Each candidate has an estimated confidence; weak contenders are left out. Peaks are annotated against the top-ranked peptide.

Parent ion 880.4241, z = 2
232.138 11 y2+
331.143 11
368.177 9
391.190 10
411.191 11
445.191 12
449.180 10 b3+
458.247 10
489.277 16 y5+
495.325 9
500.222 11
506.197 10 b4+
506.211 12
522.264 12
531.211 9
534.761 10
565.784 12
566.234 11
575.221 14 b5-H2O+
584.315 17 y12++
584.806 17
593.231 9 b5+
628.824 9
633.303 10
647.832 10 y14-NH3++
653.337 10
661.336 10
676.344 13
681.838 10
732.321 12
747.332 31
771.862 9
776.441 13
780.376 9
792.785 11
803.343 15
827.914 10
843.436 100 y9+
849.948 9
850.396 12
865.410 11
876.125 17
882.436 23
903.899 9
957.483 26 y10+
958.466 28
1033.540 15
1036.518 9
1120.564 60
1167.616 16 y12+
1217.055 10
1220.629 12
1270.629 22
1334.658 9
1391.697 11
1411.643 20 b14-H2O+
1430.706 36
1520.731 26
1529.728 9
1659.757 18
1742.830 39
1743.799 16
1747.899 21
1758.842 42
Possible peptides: {"DFWGSPLNPAADSAVGR": "90%"}
PTMs: none | Chemical formula: C78H114N22O25 | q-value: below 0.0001 | From protein: Poly(3-hydroxyalkanoate) depolymerase (CCNA_00250, A0A0H3C4T8) | Position in protein: 25-41 | Species: Caulobacter vibrioides | Measured neutral mass: 1758.834 Da | Residues the ladder does not order: D1-W3, P6-L7, P9-D12, S13-V15, G16-R17

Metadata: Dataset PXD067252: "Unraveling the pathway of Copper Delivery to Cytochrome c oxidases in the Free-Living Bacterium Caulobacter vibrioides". The sample was taken from Caulobacter vibrioides NA1000. Sample details: strain: NA1000; material: whole cells. Enzymatic digestion was performed using trypsin. MS used: timsTOF Pro.